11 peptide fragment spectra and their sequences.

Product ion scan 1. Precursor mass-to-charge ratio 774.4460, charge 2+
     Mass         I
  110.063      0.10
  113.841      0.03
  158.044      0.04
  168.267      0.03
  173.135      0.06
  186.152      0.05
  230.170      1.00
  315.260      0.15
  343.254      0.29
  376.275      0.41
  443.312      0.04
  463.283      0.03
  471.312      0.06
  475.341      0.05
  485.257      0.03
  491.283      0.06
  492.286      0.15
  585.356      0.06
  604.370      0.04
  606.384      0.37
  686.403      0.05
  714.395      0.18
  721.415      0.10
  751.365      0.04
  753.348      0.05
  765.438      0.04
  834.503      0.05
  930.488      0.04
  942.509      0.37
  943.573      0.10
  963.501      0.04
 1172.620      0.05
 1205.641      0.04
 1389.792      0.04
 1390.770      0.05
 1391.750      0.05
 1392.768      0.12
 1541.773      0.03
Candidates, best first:
1. [TMT6plex]-LQNELDMVK[TMT6plex] | 99%
Elemental formula: C62[13C]8H120N14[15N]2O20S | Explained intensity: 74% | Bonds covered: 8 of 8 | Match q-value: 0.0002 | Residues whose order the peaks leave open: none
Peak assignments: 230.170 -> tag ion; 376.275 -> y1; 606.384 -> y3; 942.509 -> b6; 343.254 -> b1; 714.395 -> b4; 315.260 -> a1; 721.415 -> y4; 471.312 -> b2; 585.356 -> b3; 475.341 -> y2; 686.403 -> a4; 1172.620 -> b8; 834.503 -> y5; 765.438 -> precursor-H2O++; 443.312 -> a2; 1205.641 -> y8

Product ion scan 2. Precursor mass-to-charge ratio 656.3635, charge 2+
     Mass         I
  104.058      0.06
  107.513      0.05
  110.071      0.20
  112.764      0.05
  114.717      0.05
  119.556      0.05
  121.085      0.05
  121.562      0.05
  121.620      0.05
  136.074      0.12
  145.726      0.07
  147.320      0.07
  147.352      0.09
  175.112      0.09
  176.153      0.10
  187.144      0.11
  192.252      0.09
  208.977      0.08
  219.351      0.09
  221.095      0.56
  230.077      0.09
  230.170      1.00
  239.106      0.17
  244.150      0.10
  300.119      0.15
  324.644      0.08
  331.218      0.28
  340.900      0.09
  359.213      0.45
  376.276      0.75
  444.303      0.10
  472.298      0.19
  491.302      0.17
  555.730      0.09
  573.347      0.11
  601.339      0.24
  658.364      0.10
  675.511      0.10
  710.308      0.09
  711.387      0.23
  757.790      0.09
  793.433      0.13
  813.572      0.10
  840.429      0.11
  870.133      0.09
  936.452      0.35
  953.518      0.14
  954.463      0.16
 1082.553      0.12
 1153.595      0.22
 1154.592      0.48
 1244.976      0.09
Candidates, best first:
1. [TMT6plex]-ELEGYDK[TMT6plex] | 99%
Elemental formula: C53[13C]8H96N10[15N]2O19 | Explained intensity: 50% | Bonds covered: 6 of 6 | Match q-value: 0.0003 | Residues whose order the peaks leave open: none
Peak assignments: 230.170 -> tag ion; 376.276 -> y1; 359.213 -> b1; 936.452 -> b6; 331.218 -> a1; 601.339 -> b3; 711.387 -> y4; 472.298 -> b2; 491.302 -> y2; 953.518 -> y6; 136.074 -> immonium Y; 840.429 -> y5; 573.347 -> a3; 658.364 -> b4; 444.303 -> a2

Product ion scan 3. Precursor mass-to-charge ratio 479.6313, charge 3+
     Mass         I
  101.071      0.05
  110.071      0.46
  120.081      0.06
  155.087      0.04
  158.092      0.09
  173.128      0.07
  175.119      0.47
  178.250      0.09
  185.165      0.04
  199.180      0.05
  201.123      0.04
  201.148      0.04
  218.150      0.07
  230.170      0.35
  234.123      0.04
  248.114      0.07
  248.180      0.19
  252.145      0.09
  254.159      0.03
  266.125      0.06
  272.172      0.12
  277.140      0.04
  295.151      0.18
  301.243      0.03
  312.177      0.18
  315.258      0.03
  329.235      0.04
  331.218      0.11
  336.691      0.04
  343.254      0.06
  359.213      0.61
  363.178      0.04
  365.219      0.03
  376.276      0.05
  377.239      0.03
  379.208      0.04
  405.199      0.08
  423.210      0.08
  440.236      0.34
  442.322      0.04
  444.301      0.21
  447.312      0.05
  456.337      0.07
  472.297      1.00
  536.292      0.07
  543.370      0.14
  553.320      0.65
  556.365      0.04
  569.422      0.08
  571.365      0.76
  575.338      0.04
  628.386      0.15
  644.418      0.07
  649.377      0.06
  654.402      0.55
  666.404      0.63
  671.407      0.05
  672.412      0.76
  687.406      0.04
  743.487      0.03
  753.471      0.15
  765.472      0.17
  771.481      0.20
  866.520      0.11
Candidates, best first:
1. [TMT6plex]-ELVTVLLQHR | 99%
Elemental formula: C62[13C]4H114N17[15N]O17 | Explained intensity: 82% | Bonds covered: 9 of 9 | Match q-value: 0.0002 | Residues whose order the peaks leave open: none
Peak assignments: 472.297 -> b2; 571.365 -> b3; 672.412 -> b4; 553.320 -> y4; 666.404 -> y5; 359.213 -> b1; 654.402 -> b4-H2O; 175.119 -> y1; 110.071 -> immonium H; 230.170 -> tag ion; 440.236 -> y3; 444.301 -> a2; 771.481 -> b5; 295.151 -> y2-NH3; 312.177 -> y2; 765.472 -> y6; 753.471 -> b5-H2O; 543.370 -> a3; 866.520 -> y7; 331.218 -> a1; 158.092 -> y1-NH3; 423.210 -> y3-NH3; 173.128 -> VT-CO internal; 644.418 -> a4; 536.292 -> y4-NH3; 266.125 -> QH internal; 649.377 -> y5-NH3; 101.071 -> immonium Q; 201.123 -> VT internal; 379.208 -> LQH internal; 743.487 -> a5

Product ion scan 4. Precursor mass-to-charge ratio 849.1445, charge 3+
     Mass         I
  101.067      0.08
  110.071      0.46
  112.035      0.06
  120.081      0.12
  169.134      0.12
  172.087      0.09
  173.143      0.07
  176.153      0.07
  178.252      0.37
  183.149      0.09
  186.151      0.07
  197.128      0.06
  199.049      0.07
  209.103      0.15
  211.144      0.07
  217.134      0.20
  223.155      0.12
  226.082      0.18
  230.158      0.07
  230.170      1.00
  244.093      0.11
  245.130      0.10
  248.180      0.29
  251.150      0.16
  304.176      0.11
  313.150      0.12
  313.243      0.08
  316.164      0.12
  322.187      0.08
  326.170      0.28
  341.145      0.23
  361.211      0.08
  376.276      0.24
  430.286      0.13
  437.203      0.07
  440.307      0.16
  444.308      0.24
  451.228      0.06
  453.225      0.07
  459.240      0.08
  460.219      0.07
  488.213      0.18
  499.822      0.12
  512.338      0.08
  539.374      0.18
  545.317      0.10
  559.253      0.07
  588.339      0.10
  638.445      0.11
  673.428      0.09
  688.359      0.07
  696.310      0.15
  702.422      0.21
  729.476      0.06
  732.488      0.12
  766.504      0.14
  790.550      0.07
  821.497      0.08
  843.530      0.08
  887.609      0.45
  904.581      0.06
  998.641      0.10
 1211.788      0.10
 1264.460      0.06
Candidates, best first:
1. [Acetyl]-SNPFAHLAEPLDPVQPGK[TMT6plex]K[TMT6plex] | 99%
Elemental formula: C111[13C]8H187N27[15N]2O32 | Explained intensity: 51% | Bonds covered: 9 of 18 | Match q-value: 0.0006 | Residues whose order the peaks leave open: S1-N2, L7-D12, P13-Q15, G17-K18
Peak assignments: 230.170 -> tag ion; 110.071 -> immonium H; 887.609 -> y4; 326.170 -> PLD internal; 444.308 -> y4++; 376.276 -> y1; 341.145 -> b3; 226.082 -> b2-H2O; 488.213 -> b4; 696.310 -> b6; 120.081 -> immonium F; 316.164 -> PFA internal; 313.150 -> a3; 499.822 -> y5-NH3++; 244.093 -> b2; 1211.788 -> y7; 998.641 -> y5-NH3; 322.187 -> AHL internal; 512.338 -> PGK[TMT6plex] internal; 453.225 -> PFAH internal; 460.219 -> a4; 790.550 -> y3; 559.253 -> b5; 451.228 -> HLAE internal

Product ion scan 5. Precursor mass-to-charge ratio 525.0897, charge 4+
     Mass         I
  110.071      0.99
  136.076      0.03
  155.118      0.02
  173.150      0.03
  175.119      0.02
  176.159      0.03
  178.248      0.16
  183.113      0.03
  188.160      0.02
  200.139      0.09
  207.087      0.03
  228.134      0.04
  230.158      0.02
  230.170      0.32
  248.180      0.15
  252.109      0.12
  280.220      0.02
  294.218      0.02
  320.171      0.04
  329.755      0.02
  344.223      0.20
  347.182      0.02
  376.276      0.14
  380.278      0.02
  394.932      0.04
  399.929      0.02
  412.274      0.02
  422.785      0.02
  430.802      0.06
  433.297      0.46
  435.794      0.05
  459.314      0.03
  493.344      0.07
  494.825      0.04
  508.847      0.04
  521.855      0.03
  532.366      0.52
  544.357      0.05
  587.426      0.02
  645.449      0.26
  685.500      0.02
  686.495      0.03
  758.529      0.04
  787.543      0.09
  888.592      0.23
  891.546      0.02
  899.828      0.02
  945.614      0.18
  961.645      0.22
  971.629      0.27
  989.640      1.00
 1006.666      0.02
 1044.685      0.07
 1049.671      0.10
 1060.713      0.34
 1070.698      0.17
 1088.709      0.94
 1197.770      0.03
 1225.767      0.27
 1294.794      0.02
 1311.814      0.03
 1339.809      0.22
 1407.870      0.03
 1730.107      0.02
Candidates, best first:
1. [TMT6plex]-K[TMT6plex]VTTTVHNIIVGK[TMT6plex] | 99%
Elemental formula: C87[13C]12H172N21[15N]3O24 | Explained intensity: 79% | Bonds covered: 12 of 12 | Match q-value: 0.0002 | Residues whose order the peaks leave open: none
Peak assignments: 989.640 -> b5; 110.071 -> immonium H; 1088.709 -> b6; 532.366 -> y3; 433.297 -> y2; 1060.713 -> a6; 230.170 -> tag ion; 971.629 -> b5-H2O; 1225.767 -> b7; 645.449 -> y4; 888.592 -> b4; 1339.809 -> b8; 961.645 -> a5; 1070.698 -> b6-H2O; 376.276 -> y1; 252.109 -> HN internal; 787.543 -> b3; 200.139 -> NI-CO internal; 435.794 -> b4-H2O++; 228.134 -> NI internal; 758.529 -> y5; 686.495 -> b2; 1311.814 -> a8; 1197.770 -> a7; 294.218 -> b1++; 587.426 -> b1

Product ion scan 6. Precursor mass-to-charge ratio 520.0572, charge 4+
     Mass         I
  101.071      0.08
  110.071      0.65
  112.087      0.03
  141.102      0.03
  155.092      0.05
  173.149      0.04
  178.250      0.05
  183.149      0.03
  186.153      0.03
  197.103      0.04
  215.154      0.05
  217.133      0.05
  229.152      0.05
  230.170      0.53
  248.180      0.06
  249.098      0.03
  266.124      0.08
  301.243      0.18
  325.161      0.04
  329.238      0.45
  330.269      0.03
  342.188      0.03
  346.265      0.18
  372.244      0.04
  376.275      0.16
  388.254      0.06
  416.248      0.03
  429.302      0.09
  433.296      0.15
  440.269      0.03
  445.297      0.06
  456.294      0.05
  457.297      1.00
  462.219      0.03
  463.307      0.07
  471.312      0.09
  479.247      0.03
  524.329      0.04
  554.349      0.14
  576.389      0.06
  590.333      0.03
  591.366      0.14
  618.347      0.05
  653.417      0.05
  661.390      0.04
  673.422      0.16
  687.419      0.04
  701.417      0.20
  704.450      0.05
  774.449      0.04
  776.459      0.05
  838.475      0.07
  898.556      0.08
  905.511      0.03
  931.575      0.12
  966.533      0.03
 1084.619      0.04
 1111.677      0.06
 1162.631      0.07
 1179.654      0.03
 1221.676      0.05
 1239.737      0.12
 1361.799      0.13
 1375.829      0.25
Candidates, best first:
1. [TMT6plex]-VQPFHQGRPLPASGK[TMT6plex] | 95%
Elemental formula: C89[13C]8H155N25[15N]2O23 | Explained intensity: 67% | Bonds covered: 10 of 14 | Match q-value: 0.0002 | Residues whose order the peaks leave open: G7-R8, P9-P11, A12-S13
Peak assignments: 457.297 -> b2; 110.071 -> immonium H; 230.170 -> tag ion; 329.238 -> b1; 701.417 -> b4; 301.243 -> a1; 673.422 -> a4; 376.275 -> y1; 433.296 -> y2; 591.366 -> y4; 554.349 -> b3; 1239.737 -> y10; 429.302 -> a2; 266.124 -> HQ internal; 898.556 -> y7; 101.071 -> immonium Q; 1162.631 -> b8-NH3; 838.475 -> b5; 1111.677 -> y9; 479.247 -> HQGR internal; 966.533 -> b6; 342.188 -> QGR internal; 440.269 -> b2-NH3; 112.087 -> immonium R-NH3; 590.333 -> b8++; 1179.654 -> b8

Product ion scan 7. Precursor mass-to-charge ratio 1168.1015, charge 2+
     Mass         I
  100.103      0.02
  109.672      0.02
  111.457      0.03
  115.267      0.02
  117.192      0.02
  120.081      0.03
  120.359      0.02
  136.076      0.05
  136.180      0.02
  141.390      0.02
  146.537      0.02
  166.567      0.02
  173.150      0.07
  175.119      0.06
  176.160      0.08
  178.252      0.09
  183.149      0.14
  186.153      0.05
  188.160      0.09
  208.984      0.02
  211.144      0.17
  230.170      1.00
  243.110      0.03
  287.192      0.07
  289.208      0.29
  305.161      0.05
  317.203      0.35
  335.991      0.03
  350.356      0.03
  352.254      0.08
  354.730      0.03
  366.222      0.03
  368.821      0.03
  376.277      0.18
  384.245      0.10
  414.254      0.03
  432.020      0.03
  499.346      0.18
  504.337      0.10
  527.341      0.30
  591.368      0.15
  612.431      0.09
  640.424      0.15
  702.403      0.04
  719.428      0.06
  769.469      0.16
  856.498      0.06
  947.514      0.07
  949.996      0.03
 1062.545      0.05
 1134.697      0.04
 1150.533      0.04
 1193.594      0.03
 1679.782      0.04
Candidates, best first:
1. [TMT6plex]-SPLIESTANMDNNQSQK[TMT6plex] | 99%
Elemental formula: C91[13C]8H165N25[15N]2O35S | Explained intensity: 72% | Bonds covered: 12 of 16 | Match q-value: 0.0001 | Residues whose order the peaks leave open: T7-M10
Peak assignments: 230.170 -> tag ion; 317.203 -> b1; 527.341 -> b3; 289.208 -> a1; 499.346 -> a3; 376.277 -> y1; 211.144 -> PL internal; 769.469 -> b5; 591.368 -> y3; 640.424 -> b4; 183.149 -> PL-CO internal; 504.337 -> y2; 612.431 -> a4; 947.514 -> y6; 719.428 -> y4; 856.498 -> b6; 1062.545 -> y7; 702.403 -> y4-NH3; 414.254 -> b2; 243.110 -> NQ internal

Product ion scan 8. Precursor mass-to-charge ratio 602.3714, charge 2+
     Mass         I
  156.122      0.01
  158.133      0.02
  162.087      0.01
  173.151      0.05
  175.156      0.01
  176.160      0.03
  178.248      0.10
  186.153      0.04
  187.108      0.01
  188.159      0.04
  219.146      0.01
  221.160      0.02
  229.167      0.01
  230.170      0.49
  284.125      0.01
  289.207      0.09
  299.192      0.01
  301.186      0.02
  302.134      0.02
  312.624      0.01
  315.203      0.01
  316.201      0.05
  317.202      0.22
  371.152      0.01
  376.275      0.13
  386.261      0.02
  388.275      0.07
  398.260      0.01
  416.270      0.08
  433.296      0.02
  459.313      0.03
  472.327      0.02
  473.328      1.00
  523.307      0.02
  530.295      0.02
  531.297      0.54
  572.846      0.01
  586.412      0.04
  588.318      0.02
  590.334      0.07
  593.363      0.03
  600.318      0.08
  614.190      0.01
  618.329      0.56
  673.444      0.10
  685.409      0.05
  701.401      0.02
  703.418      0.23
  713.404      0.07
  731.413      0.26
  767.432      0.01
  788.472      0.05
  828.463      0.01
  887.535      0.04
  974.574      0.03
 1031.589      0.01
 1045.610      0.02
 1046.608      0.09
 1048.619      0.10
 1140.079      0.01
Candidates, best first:
1. [TMT6plex]-SVDSIPK[TMT6plex] | 99%
Elemental formula: C48[13C]8H96N10[15N]2O16 | Explained intensity: 81% | Bonds covered: 6 of 6 | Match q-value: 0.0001 | Residues whose order the peaks leave open: none
Peak assignments: 473.328 -> y2; 618.329 -> b4; 531.297 -> b3; 230.170 -> tag ion; 731.413 -> b5; 703.418 -> a5; 317.202 -> b1; 376.275 -> y1; 673.444 -> y4; 289.207 -> a1; 416.270 -> b2; 600.318 -> b4-H2O; 590.334 -> a4; 713.404 -> b5-H2O; 388.275 -> a2; 788.472 -> y5; 586.412 -> y3; 887.535 -> y6; 593.363 -> precursor-H2O++; 302.134 -> VDS internal; 828.463 -> b6; 398.260 -> b2-H2O; 284.125 -> VDS-H2O internal

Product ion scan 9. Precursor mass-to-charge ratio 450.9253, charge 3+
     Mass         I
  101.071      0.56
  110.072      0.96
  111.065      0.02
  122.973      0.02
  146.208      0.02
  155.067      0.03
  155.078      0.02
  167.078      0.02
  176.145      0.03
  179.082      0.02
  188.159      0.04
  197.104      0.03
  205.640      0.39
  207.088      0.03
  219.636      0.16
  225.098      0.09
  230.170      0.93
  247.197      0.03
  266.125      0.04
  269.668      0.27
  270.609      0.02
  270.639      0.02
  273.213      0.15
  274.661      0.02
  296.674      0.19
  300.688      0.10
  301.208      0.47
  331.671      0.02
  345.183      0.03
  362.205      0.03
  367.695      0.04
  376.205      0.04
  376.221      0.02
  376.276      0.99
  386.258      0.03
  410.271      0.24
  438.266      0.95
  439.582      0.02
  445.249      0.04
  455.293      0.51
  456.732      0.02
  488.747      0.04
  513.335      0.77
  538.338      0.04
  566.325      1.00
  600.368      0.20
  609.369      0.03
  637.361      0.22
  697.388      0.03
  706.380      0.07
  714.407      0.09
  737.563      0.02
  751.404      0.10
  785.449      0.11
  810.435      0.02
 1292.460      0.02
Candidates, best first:
1. [TMT6plex]-AHQANSHK[TMT6plex] | 99%
Elemental formula: C52[13C]8H97N17[15N]2O16 | Explained intensity: 80% | Bonds covered: 7 of 7 | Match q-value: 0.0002 | Residues whose order the peaks leave open: none
Peak assignments: 566.325 -> b3; 376.276 -> y1; 110.072 -> immonium H; 438.266 -> b2; 230.170 -> tag ion; 513.335 -> y2; 101.071 -> immonium Q; 301.208 -> b1; 410.271 -> a2; 637.361 -> b4; 600.368 -> y3; 219.636 -> b2++; 273.213 -> a1; 785.449 -> y5; 300.688 -> y3++; 751.404 -> b5; 225.098 -> SH internal; 714.407 -> y4; 445.249 -> precursor-NH3+++; 376.205 -> b5++; 266.125 -> HQ internal; 367.695 -> b5-NH3++; 197.104 -> SH-CO internal; 207.088 -> SH-H2O internal; 697.388 -> y4-NH3; 609.369 -> a4; 274.661 -> b3-H2O++

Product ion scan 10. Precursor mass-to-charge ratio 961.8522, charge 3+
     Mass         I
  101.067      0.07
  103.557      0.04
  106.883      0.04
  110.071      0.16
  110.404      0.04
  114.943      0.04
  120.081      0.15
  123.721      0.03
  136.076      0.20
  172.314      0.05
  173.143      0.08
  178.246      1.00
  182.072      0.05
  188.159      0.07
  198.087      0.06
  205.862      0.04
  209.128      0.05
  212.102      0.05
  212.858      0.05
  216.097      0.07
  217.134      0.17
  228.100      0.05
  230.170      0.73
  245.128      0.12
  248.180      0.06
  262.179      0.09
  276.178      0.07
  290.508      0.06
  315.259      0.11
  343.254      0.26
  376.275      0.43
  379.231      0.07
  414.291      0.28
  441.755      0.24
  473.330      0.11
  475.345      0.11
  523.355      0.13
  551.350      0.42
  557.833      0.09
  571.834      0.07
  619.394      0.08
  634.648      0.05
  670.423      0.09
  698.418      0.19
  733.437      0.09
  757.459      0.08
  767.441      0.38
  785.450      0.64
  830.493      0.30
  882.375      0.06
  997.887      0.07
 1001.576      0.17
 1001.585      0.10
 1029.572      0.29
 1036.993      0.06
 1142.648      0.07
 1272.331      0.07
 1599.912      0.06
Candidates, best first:
1. [TMT6plex]-LAHFSPFLYYQSQELPNGSVK[TMT6plex] | 99%
Elemental formula: C130[13C]8H205N29[15N]2O36 | Explained intensity: 70% | Bonds covered: 13 of 20 | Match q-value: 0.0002 | Residues whose order the peaks leave open: Y9-L15, G18-S19
Peak assignments: 230.170 -> tag ion; 785.450 -> b5; 376.275 -> y1; 551.350 -> b3; 767.441 -> b5-H2O; 830.493 -> y6; 1029.572 -> b7; 414.291 -> b2; 343.254 -> b1; 441.755 -> b6++; 136.076 -> immonium Y; 698.418 -> b4; 217.134 -> PF-CO internal; 1001.576 -> a7; 110.071 -> immonium H; 120.081 -> immonium F; 523.355 -> a3; 245.128 -> PF internal; 475.345 -> y2; 315.259 -> a1; 733.437 -> y5; 670.423 -> a4; 757.459 -> a5; 619.394 -> y4; 276.178 -> b3++; 1142.648 -> b8; 216.097 -> QS internal; 571.834 -> b8++; 198.087 -> QS-H2O internal; 212.102 -> PN internal

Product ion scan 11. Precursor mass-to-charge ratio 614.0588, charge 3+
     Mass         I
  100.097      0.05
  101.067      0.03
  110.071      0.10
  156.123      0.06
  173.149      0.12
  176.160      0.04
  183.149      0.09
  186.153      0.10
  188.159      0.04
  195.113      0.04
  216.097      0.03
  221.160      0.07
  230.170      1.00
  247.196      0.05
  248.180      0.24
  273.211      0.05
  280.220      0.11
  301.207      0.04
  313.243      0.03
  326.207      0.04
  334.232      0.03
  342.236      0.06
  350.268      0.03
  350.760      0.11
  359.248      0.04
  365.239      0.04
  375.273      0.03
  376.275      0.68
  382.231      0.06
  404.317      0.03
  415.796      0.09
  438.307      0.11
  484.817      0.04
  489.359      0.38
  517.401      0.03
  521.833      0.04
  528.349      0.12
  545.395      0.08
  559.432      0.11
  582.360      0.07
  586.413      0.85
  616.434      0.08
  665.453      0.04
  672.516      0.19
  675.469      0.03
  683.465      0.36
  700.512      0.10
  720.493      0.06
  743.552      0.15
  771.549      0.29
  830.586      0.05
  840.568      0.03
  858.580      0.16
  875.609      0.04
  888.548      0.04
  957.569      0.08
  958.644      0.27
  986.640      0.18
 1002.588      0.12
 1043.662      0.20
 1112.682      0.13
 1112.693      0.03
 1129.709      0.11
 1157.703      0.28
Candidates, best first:
1. [TMT6plex]-K[TMT6plex]LASQGNPPLK[TMT6plex] | 99%
Elemental formula: C75[13C]12H149N18[15N]3O21 | Explained intensity: 68% | Bonds covered: 9 of 10 | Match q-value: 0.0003 | Residues whose order the peaks leave open: K1-L2
Peak assignments: 230.170 -> tag ion; 586.413 -> y3; 376.275 -> y1; 489.359 -> y2; 683.465 -> y4; 771.549 -> b3; 1157.703 -> b7; 958.644 -> a5; 1043.662 -> b6; 672.516 -> a2; 986.640 -> b5; 858.580 -> b4; 743.552 -> a3; 350.760 -> b2++; 559.432 -> a1; 1129.709 -> a7; 700.512 -> b2; 342.236 -> y4++; 830.586 -> a4; 484.817 -> b5-H2O++; 195.113 -> PP internal; 359.248 -> y1-NH3; 665.453 -> y4-H2O; 216.097 -> SQ internal; 840.568 -> b4-H2O

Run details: The specimen is from Homo sapiens. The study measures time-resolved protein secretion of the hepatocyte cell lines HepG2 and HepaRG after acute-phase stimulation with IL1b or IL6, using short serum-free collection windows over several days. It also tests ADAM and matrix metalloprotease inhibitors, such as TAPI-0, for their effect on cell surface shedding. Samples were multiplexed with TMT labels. enzyme=trypsin. Instrument | Q Exactive.